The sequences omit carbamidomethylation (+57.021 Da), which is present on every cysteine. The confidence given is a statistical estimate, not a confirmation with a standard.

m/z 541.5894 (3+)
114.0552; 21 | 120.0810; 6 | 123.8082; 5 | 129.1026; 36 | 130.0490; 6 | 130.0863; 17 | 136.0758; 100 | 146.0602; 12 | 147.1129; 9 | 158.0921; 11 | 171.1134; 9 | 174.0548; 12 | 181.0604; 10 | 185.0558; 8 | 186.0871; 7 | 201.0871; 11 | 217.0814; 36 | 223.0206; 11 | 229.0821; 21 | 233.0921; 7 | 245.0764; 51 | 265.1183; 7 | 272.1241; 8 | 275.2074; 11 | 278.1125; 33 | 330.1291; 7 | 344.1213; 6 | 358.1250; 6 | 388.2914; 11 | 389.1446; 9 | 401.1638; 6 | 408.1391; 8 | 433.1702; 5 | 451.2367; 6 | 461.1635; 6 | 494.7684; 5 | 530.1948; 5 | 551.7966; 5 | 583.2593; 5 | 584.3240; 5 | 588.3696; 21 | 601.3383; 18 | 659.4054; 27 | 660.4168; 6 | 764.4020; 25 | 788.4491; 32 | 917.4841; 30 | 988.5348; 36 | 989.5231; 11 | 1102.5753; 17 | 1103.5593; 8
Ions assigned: 147.1129 (y1), 275.2074 (y2), 388.2914 (y3), 588.3696 (y5), 659.4054 (y6), 788.4491 (y7), 917.4841 (y8), 988.5348 (y9), 494.7684 (y9++), 1102.5753 (y10), 551.7966 (y10++), 114.0552 (b1), 229.0821 (b2), 358.1250 (b3), 129.1026 (y1-H2O), 130.0863 (y1-NH3), 201.0871 (a2), 330.1291 (a3), 158.0921 (internal NA-CO), 186.0871 (internal NA), 217.0814 (internal DE-CO), 245.0764 (internal DE), 272.1241 (internal EAA), 278.1125 (internal YN), 401.1638 (internal AEEA), 408.1391 (internal DEY), 136.0758 (imm. Y)
Match: [+42.0106]-ADEYNAEEAAELKK
ID confidence: confident
Mods: acetylation on the N-terminus; Theoretical neutral mass: 1621.7471 Da; Precursor mass error: -0.5 ppm; Bonds covered: 12 of 13; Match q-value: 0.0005; Taxon: Sordaria macrospora; Observed mass: 1621.746 Da; Residues whose order the peaks leave open: A10-E11

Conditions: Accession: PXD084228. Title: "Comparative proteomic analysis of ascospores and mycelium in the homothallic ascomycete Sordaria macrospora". The sample material stems from Sordaria macrospora. Experimental condition: genotype: wild type; medium: SWG medium. The peptides result from digestion with trypsin. Spectra were recorded on Q Exactive HF using HCD fragmentation.